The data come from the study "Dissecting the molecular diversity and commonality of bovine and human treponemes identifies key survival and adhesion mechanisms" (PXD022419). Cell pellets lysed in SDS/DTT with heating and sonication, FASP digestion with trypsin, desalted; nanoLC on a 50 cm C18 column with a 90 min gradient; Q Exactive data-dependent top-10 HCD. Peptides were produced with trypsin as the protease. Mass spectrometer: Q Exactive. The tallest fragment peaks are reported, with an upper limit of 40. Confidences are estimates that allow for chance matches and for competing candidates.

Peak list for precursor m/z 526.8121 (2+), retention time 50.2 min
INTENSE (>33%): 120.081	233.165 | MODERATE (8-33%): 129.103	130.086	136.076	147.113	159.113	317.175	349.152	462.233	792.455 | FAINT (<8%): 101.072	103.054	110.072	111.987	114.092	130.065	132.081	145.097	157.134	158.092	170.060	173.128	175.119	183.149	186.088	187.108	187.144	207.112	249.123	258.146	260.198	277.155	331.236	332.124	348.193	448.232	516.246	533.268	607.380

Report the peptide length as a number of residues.
It contains 9 residues.

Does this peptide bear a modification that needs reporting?
No reportable modification.

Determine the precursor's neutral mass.
1051.610 Da. Working: subtract the proton mass 1.00728 from the m/z, then multiply by 2.

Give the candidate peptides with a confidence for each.
1) FINAYLALK: confident, 98%

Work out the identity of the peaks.
* 147.113 = y(1)
* 260.198 = y(2)
* 331.236 = y(3)
* 607.380 = y(5)
* 792.455 = y(7)
* 129.103 = y(1)-H2O
* 130.086 = y(1)-NH3
* 233.165 = a(2)
* 158.092 = int. NA-CO
* 186.088 = int. NA
* 277.155 = int. YL
* 348.193 = int. AYL
* 349.152 = int. NAY
* 462.233 = int. INAY
* 120.081 = imm F
* 136.076 = imm Y

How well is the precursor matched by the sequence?
Calculation gives m/z 526.8106, hence an error of +2.9 ppm.

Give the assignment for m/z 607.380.
The m/z 607.380 peak is y(5), meaning the last 5 residues (YLALK), charge 1+.